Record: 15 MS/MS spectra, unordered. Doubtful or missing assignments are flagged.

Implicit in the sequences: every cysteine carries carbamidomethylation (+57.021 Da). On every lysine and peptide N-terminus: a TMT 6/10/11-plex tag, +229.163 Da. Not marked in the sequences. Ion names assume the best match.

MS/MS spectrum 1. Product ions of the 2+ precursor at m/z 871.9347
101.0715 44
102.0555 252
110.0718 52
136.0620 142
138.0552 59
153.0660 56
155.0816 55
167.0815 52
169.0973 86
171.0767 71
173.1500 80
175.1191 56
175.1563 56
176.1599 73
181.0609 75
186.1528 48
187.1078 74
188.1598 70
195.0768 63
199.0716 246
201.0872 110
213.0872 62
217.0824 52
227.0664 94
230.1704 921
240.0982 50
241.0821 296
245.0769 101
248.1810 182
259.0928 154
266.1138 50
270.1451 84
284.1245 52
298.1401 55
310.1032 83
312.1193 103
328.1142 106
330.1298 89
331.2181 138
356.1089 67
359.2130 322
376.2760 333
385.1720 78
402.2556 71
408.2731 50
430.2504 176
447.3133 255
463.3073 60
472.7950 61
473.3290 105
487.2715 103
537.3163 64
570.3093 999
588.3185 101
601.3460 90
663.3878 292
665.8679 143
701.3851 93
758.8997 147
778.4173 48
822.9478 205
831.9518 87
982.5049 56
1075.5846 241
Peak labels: y1 376.2760; y2 447.3133; y4 663.3878; y5 778.4173; y8 1075.5846; b1 359.2130; b2 430.2504; b3 487.2715; b4-H3PO4 570.3093; b8-H3PO4 982.5049; a1 331.2181; a2 402.2556; p-H3PO4++ 822.9478; Imm-E 102.0555; cleaved tag 230.1704
Best hit: EAGT[+79.9663]PSLDSEAK, strong; alternatively EAGTPS[+79.9663]LDSEAK, very weak
Localization is not certain.
Modified residues: phosphorylation on T4
Precursor mass error: +0.4 ppm
Explained intensity: 50%
Stretches of unproven order: P5-L7, S9-E10

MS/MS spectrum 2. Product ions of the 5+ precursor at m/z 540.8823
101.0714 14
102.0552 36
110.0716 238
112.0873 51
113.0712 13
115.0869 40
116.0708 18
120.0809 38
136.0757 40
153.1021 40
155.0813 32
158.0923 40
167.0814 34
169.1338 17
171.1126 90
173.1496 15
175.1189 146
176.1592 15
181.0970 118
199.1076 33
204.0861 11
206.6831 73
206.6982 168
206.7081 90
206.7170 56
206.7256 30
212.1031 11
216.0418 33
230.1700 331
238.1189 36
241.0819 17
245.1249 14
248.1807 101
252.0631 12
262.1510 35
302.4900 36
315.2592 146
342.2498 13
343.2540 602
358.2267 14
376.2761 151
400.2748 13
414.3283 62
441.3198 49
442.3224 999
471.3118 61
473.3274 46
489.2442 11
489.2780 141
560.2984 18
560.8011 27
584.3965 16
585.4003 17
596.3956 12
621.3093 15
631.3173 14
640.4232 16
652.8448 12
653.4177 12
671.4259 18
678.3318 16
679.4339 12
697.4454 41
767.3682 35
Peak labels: none made
Best hit: unknown

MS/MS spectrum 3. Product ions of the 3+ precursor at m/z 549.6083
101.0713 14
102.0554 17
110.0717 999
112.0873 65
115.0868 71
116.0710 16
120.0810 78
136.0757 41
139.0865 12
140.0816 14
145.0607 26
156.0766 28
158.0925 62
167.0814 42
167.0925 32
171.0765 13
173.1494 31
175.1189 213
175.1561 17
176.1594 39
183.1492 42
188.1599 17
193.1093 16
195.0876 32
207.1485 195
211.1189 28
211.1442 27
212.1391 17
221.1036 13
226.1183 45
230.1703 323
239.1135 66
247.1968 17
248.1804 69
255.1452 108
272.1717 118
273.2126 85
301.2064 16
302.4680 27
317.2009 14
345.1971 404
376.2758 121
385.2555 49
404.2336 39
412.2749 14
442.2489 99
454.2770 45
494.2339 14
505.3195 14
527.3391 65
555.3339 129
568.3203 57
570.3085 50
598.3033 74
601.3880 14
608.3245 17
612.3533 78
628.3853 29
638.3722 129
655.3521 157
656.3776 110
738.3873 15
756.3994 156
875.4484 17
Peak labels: y1 175.1189; y2 272.1717; y3 385.2555; b1 345.1971; b2 442.2489; b3 555.3339; b4 656.3776; y1-NH3 158.0925; y2-NH3 255.1452; y4-H3PO4 454.2770; y5-H3PO4 568.3203; y6-H3PO4 655.3521; y7-H3PO4 756.3994; b4-H2O 638.3722; a1 317.2009; a3 527.3391; a4 628.3853; int. PL-CO 183.1492; int. TH-CO 211.1189; int. PL 211.1442; int. TH-H2O 221.1036; int. TH 239.1135; Imm-H 110.0717; Imm-R-NH3 112.0873; cleaved tag 230.1703
Best hit: DPLTHTSNS[+79.9663]LPR, very strong
Modified residues: phosphorylation on S9
Precursor mass error: +0.2 ppm
Explained intensity: 70%
Stretches of unproven order: H5-S9

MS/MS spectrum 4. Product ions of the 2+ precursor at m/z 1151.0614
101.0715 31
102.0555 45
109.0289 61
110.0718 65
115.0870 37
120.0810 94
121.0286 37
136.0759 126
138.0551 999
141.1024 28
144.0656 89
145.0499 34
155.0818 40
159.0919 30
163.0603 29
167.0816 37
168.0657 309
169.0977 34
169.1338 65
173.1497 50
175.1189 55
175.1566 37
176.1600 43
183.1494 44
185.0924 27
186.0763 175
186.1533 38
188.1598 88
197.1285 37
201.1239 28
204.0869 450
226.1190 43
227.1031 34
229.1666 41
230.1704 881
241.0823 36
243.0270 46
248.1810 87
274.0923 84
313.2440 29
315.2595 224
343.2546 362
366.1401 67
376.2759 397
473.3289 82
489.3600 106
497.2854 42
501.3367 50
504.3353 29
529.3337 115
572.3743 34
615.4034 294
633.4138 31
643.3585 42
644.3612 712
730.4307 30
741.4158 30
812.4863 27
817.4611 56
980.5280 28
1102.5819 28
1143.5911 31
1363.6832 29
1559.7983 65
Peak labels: y1 376.2759; y2 489.3600; y4 633.4138; b1 343.2546; b2 529.3337; b3 644.3612; b4 741.4158; y4-H2O 615.4034; y5-H2O 730.4307; y6-H3PO4 817.4611; y7-H3PO4 980.5280; y8-H3PO4 1143.5911; y10-H3PO4 1363.6832; y12-H3PO4 1559.7983; a1 315.2595; a2 501.3367; Imm-Y 136.0759; Imm-W 159.0919; cleaved tag 230.1704
Best hit: LWDPVGYYYS[+79.9663]DGSLK, weak; alternatively LWDPVGYYYSDGS[+79.9663]LK, weak
Localization is not certain.

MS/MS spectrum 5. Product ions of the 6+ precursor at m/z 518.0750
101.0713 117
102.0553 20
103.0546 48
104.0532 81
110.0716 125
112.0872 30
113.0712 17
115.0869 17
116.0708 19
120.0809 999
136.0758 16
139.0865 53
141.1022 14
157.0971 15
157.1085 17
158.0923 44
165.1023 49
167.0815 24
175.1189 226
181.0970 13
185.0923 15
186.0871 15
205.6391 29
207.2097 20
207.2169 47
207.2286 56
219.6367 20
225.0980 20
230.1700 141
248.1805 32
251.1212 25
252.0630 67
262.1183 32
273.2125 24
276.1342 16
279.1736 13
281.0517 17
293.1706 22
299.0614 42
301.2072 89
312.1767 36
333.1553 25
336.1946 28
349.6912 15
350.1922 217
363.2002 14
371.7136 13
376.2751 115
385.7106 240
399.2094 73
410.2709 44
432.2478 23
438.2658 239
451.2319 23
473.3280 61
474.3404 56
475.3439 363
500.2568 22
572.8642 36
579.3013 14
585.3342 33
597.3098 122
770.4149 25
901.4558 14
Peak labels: none made
Best hit: none found

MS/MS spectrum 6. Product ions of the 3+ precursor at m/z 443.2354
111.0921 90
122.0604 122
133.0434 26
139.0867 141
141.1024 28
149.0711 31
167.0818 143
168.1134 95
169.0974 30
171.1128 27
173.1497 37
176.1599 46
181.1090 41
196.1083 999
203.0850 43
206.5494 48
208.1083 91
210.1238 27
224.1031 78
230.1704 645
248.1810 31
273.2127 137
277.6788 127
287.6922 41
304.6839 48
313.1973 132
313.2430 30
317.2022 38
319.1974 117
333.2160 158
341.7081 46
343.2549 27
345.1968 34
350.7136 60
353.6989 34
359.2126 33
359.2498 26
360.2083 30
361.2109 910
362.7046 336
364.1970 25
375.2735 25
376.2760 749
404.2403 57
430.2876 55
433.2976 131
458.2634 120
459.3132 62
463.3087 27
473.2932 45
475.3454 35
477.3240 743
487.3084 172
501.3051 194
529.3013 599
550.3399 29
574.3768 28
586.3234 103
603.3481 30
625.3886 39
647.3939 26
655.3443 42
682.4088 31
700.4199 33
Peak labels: y1 376.2760; y2 477.3240; y3 574.3768; y3++ 287.6922; b1 361.2109; b2 458.2634; b3 529.3013; b4 586.3234; y1-NH3 359.2498; y2-H2O 459.3132; y5-H3PO4 700.4199; y5-H3PO4++ 350.7136; b5-H3PO4 655.3443; a1 333.2160; a3 501.3051; int. PA-CO 141.1024; int. PA 169.0974; cleaved tag 230.1704
Best hit: MPAGS[+79.9663]PTK picked at isotope +1, very strong
Modified residues: phosphorylation on S5
Explained intensity: 53%
Stretches of unproven order: none

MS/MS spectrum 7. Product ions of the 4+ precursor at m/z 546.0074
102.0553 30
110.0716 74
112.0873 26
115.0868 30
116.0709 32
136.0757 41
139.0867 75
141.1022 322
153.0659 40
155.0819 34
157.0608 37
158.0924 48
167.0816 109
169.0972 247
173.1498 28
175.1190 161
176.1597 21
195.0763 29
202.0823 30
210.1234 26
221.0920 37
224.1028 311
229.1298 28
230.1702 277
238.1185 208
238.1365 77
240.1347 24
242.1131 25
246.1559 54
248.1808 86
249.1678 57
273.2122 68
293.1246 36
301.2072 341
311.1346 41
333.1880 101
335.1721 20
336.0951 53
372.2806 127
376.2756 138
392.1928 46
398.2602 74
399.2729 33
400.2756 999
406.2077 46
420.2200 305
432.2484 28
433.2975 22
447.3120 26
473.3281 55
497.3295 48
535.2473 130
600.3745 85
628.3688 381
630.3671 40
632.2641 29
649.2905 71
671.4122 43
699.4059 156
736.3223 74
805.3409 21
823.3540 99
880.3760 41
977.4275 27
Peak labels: y1 175.1190; y2 246.1559; y3 333.1880; y4 420.2200; y5 535.2473; y6 649.2905; y7 736.3223; y8 823.3540; y9 880.3760; y10 977.4275; b1 301.2072; b2 400.2756; b3 497.3295; b4 628.3688; b5 699.4059; y1-NH3 158.0924; y2-NH3 229.1298; y6-NH3 632.2641; y8-H2O 805.3409; a1 273.2122; a2 372.2806; a4 600.3745; a5 671.4122; int. AP-CO 141.1022; int. PG 155.0819; int. AP 169.0972; int. SN 202.0823; int. PGS-H2O 224.1028; int. APA 240.1347; int. PGS 242.1131; int. PAS[+79.9663] 336.0951; Imm-R-NH3 112.0873; cleaved tag 230.1702
Best hit: AVPMAPAPAS[+79.9663]PGSSNDSSAR picked at isotope +2, very strong
Modified residues: phosphorylation on S10
Explained intensity: 74%
Stretches of unproven order: P6-S10

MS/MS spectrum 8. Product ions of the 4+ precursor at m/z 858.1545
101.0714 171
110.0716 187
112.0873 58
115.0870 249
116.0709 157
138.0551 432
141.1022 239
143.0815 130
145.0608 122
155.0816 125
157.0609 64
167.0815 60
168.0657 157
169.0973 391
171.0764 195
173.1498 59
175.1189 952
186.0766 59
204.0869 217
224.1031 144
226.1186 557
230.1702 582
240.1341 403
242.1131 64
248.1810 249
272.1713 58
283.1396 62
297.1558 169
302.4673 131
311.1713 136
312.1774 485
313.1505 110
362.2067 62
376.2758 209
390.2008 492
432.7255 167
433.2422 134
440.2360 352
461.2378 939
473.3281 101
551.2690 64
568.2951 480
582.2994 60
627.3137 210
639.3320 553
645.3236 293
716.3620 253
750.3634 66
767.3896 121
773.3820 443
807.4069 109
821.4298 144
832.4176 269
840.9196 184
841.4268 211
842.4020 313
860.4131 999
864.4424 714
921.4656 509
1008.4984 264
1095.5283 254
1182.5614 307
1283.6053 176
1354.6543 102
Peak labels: none made
Best hit: unassigned

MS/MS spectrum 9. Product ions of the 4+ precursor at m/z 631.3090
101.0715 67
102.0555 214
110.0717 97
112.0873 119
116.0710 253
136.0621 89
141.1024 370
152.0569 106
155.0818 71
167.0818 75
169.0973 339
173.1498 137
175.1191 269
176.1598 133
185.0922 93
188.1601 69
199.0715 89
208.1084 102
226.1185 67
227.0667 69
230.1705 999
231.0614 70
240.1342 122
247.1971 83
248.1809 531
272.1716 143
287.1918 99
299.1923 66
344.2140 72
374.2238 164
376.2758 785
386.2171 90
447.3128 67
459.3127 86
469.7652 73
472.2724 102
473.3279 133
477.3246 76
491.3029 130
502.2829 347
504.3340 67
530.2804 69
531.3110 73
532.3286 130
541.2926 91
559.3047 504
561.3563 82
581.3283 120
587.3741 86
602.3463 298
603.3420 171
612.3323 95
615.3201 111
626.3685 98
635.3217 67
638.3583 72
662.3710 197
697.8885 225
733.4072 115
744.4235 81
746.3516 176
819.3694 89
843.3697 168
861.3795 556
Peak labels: none made
Best hit: no reliable match

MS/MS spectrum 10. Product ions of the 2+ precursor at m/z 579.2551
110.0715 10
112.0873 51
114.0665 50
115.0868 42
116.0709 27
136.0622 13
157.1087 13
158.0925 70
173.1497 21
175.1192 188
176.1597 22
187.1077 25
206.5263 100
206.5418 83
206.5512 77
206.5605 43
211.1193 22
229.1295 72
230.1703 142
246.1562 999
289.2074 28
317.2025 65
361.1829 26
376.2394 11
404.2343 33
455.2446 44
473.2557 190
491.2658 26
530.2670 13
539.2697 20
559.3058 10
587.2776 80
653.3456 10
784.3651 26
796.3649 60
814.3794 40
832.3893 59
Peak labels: y1 175.1192; y2 246.1562; y3 361.1829; y5 587.2776; b1 317.2025; b2 404.2343; y1-H2O 157.1087; y1-NH3 158.0925; y2-NH3 229.1295; b3-H3PO4 473.2557; b6-H3PO4 814.3794; a1 289.2074; a2 376.2394; p-H3PO4++ 530.2670; Imm-R-NH3 112.0873; cleaved tag 230.1703
Best hit: SSS[+79.9663]PEDAR, very strong
Modified residues: phosphorylation on S3
Precursor mass error: -0.7 ppm
Explained intensity: 72%
Stretches of unproven order: P4-E5

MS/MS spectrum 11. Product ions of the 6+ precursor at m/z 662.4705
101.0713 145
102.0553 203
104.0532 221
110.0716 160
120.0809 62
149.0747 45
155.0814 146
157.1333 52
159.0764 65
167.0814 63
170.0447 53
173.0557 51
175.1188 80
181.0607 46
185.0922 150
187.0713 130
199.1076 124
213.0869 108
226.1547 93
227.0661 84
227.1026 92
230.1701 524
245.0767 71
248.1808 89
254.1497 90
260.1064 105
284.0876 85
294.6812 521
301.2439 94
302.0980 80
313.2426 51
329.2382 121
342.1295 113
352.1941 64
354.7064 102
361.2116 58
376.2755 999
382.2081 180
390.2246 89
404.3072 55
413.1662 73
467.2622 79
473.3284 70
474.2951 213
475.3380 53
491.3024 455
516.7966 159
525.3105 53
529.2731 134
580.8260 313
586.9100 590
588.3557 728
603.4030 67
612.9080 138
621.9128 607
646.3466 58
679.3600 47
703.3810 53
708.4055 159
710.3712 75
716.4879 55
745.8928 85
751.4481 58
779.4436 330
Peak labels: none made
Best hit: no confident match

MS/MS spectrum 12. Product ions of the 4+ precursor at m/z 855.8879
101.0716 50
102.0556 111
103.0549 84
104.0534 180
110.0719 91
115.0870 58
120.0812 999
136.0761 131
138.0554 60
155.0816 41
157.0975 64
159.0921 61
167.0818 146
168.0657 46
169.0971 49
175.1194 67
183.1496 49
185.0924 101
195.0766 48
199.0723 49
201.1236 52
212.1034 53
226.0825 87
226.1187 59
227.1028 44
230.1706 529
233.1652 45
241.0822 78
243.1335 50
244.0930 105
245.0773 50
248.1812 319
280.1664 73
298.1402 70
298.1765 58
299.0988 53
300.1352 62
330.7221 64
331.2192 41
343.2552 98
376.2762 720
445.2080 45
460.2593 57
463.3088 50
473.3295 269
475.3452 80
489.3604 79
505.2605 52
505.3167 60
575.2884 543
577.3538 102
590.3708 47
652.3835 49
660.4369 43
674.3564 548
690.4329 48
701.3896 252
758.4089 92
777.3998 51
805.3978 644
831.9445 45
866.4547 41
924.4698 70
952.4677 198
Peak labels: y1 376.2762; y3 660.4369; y3++ 330.7221; y9++ 701.3896; y10++ 758.4089; y11++ 831.9445; b1 331.2192; b2 460.2593; b3 575.2884; b4 674.3564; b5 805.3978; b6 952.4677; y12-H3PO4++ 866.4547; a5 777.3998; a6 924.4698; int. PS-CO 157.0975; int. PS-H2O 167.0818; int. PS 185.0924; int. SL 201.1236; int. NP 212.1034; int. NE-H2O 226.0825; int. NE 244.0930; int. ED 245.0773; int. PSL-H2O 280.1664; int. PSL 298.1765; Imm-Q 101.0716; Imm-E 102.0556; Imm-M 104.0534; Imm-F 120.0812; Imm-W 159.0921; cleaved tag 230.1706
Best hit: TEDVMFIS[+79.9663]DNES[+79.9663]FNPSLWEEQRK picked at isotope +1, very strong
Modified residues: phosphorylation on S8 and phosphorylation on S12
Explained intensity: 71%
Stretches of unproven order: I7-S12, P15-E20, Q21-R22

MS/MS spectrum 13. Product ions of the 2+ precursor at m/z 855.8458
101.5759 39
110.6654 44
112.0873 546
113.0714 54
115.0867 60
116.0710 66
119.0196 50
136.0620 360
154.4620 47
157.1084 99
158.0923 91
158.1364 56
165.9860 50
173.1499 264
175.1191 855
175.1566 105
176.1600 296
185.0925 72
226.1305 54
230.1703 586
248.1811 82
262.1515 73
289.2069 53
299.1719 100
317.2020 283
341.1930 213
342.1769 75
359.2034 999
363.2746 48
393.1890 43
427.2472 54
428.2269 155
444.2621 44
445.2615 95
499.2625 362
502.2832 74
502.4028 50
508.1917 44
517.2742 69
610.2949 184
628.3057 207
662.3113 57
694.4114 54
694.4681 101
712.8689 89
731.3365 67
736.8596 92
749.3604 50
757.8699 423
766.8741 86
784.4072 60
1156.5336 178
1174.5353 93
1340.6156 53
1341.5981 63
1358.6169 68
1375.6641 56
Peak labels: y1 175.1191; y2 262.1515; y3 359.2034; b1 317.2020; b2 445.2615; b3 502.2832; b4 662.3113; y1-H2O 157.1084; y1-NH3 158.0923; y3-H2O 341.1930; y3-NH3 342.1769; y4-H2O 508.1917; y5-H3PO4 499.2625; y6-H3PO4 628.3057; y7-H3PO4 784.4072; b2-H2O 427.2472; b5-H3PO4 731.3365; a1 289.2069; int. PS 185.0925; Imm-R-NH3 112.0873; cleaved tag 230.1703
Best hit: SQGCS[+79.9663]REAS[+79.9663]PSR, very strong
Modified residues: phosphorylation on S5 and phosphorylation on S9
Precursor mass error: -1.5 ppm
Explained intensity: 57%
Stretches of unproven order: S5-S9

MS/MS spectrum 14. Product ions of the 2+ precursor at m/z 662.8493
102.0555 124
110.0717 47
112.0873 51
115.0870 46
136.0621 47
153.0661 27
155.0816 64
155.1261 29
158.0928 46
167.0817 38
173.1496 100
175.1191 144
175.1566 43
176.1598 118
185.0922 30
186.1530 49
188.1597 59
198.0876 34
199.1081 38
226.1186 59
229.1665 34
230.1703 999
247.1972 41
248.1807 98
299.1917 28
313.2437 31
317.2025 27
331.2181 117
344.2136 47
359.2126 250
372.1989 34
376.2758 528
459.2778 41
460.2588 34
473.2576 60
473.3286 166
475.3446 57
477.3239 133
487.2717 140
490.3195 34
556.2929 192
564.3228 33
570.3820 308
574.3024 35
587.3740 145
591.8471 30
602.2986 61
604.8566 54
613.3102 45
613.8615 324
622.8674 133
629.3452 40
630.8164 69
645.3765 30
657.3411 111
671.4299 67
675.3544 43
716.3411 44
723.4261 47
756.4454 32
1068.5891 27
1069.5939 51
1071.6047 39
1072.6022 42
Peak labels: y1 376.2758; y2 473.3286; y3 570.3820; y4 671.4299; b1 359.2126; b2 487.2717; b3-H3PO4 556.2929; b4-H3PO4 657.3411; a1 331.2181; a2 459.2778; p-H3PO4++ 613.8615; Imm-E 102.0555; cleaved tag 230.1703
Best hit: EQS[+79.9663]TPPK, weak; alternatively EQST[+79.9663]PPK, very weak
Localization is not certain.

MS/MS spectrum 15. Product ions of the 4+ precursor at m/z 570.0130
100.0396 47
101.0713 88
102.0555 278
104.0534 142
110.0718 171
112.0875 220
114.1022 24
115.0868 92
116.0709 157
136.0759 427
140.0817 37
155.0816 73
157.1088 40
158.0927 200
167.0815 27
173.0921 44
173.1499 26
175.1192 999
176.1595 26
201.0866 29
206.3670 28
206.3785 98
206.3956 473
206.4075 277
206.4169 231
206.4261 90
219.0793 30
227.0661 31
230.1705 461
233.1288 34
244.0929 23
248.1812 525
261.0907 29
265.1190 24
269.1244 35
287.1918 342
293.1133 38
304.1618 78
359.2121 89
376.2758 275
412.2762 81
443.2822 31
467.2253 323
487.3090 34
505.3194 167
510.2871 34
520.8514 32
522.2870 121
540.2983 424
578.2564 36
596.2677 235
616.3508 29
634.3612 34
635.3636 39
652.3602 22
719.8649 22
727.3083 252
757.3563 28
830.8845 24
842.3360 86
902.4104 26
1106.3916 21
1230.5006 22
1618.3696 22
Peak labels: y1 175.1192; y2 304.1618; y3 467.2253; y4 596.2677; y5 727.3083; y6 842.3360; y9 1230.5006; b1 287.1918; y1-H2O 157.1088; y1-NH3 158.0927; y4-H2O 578.2564; b4-H3PO4 540.2983; a3 443.2822; int. QD 244.0929; int. ME 261.0907; int. EY-CO 265.1190; int. EY 293.1133; Imm-Q 101.0713; Imm-E 102.0555; Imm-M 104.0534; Imm-R-NH3 112.0875; Imm-Y 136.0759; cleaved tag 230.1705
Best hit: GPSS[+79.9663]PRRPYQDMEYER, strong; alternatively GPS[+79.9663]SPRRPYQDMEYER, very weak
Localization is not certain.
Modified residues: phosphorylation on S4
Precursor mass error: -0.8 ppm
Explained intensity: 56%
Stretches of unproven order: P2-R7, P8-Q10

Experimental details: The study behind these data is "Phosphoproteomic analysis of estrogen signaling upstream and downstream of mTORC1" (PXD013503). Sample from Homo sapiens. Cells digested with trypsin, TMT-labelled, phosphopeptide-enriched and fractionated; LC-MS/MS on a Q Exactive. The mass spectrometer used for acquisition was Q Exactive.